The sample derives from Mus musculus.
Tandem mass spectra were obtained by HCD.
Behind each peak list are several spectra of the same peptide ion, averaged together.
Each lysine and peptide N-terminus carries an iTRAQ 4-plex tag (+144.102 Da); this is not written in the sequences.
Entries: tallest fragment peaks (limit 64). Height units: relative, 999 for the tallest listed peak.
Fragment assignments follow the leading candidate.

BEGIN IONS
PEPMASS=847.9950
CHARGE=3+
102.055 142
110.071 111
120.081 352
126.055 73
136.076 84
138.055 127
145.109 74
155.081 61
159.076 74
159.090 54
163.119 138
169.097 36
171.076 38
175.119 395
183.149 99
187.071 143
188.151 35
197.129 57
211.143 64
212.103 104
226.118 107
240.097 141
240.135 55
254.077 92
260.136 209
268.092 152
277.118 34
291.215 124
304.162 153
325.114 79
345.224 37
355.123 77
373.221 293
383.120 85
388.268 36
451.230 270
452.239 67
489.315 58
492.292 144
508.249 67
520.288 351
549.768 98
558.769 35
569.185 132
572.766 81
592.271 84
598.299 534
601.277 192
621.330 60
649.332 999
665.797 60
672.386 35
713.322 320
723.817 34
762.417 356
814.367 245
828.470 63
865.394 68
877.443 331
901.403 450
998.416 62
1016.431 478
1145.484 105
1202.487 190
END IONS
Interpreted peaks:
- y1, 175.119
- y2, 304.162
- y3, 451.230
- y3²⁺, 226.118
- y4, 598.299
- y5, 713.322
- y6, 814.367
- y7, 901.403
- y8, 1016.431
- y9, 1145.484
- y10, 1202.487
- b1, 260.136
- b2, 373.221
- b3, 520.288
- b4, 649.332
- b5, 762.417
- b6, 877.443
- y8-H2O, 998.416
- a2, 345.224
- a3, 492.292
- a4, 621.330
- int(EG-CO), 159.076
- int(EG), 187.071
- int(FE), 277.118
- immonium E, 102.055
- immonium F, 120.081
- intact tag, 145.109
- y3 13C, 452.239
Call: DLFELDS[Phospho]S[Phospho]EGEDSTDFFER
Confidence: 99%
PTMs: phosphorylation on S7 and phosphorylation on S8
Formula: C100[13C]3H150N23[15N]O47P2
Theoretical neutral mass: 2540.9631 Da
Explained intensity: 70%
Cleavages seen: 16 of 18
Order not shown by the fragments: S7-E9